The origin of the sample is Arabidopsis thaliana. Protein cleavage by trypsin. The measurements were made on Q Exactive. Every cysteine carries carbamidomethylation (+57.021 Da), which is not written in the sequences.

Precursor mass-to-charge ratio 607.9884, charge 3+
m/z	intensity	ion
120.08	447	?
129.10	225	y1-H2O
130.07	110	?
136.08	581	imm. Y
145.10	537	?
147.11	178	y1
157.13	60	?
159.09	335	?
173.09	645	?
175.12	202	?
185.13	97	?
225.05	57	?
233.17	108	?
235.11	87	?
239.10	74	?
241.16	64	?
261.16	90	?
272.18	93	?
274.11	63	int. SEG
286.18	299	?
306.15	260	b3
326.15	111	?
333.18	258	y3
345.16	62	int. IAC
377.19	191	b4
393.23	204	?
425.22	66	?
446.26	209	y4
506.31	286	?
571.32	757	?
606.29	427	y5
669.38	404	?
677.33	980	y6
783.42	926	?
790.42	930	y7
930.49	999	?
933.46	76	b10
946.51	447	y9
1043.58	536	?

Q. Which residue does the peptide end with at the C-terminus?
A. That is lysine (K).

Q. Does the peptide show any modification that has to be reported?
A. Modifications to report: none.

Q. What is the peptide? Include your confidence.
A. AAYALSEGLGVIACIGEK
Probability correct: 0.99

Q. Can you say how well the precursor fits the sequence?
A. The computed m/z is 607.9854; the error is therefore +5.0 ppm.

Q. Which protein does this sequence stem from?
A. Triosephosphate isomerase, chloroplastic (TIM, Q9SKP6), residues 173 to 190.